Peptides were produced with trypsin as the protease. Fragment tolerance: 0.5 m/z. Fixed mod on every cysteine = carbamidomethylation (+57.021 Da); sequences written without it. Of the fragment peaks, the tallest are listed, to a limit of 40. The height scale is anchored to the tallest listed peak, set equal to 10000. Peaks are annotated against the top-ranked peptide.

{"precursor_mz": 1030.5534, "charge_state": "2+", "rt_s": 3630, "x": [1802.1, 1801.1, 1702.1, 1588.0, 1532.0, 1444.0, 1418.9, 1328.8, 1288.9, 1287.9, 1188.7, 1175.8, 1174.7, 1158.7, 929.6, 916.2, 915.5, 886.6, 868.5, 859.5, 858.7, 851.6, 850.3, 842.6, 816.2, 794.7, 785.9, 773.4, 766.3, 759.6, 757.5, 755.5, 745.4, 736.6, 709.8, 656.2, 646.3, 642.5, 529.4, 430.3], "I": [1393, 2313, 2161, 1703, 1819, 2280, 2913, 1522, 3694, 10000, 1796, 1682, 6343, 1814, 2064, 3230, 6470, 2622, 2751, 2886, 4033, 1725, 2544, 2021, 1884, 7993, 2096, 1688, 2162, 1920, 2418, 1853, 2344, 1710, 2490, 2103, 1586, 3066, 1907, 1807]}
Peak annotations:
1287.9,y11
794.7,y15^2
915.5,y17^2
1174.7,y10
1288.9,y11+i
642.5,y6
1418.9,b13
868.5,b9-H2O or y8-H2O
886.6,y8 or b9
757.5,y7
745.4,a8
1801.1,b17
1444.0,y13
766.3,y14^2
1702.1,b16
529.4,y5
816.2,b15^2
755.5,b8-H2O
1532.0,b14
430.3,y4
851.6,b16^2
1588.0,y15
773.4,b8
1175.8,y10+i
646.3,a7
1802.1,b17+i
Rank 1: TEIEGSGVLCKEDIVAVLK (prob. 99%)
Modified residues: only the fixed ones
Formula: C89H154N22O31S
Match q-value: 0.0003